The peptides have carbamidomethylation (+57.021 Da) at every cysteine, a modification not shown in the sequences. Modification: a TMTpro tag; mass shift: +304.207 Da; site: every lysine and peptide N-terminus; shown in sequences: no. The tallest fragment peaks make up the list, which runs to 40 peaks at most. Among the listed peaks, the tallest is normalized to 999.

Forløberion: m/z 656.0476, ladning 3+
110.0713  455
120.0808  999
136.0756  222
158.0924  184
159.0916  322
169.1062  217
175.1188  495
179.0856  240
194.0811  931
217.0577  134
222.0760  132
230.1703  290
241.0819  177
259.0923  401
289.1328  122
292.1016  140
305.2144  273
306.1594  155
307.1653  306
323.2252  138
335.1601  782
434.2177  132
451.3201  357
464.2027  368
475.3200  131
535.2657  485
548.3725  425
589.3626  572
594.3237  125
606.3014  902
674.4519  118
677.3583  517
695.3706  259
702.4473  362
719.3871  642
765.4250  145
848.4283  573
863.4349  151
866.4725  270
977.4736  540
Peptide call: GLNLPTSITSAAFTLR
Probability: 90%
Next best: none
Modified residues: only the fixed ones | Calculated mass: 1965.1220 Da | Mass error: -0.5 ppm | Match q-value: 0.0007 | Neutral mass: 1965.121 Da
Fragment assignments: 120.0808 is imm. F | 589.3626 is b3 | 175.1188 is y1 | 702.4473 is b4 | 305.2144 is intact tag | 866.4725 is y8 | 158.0924 is y1-NH3 | 765.4250 is y7 | 475.3200 is b2 | 674.4519 is a4

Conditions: The sample was obtained from Homo sapiens. The enzyme used for digestion was trypsin. Acquired on Orbitrap Exploris 480 with HCD.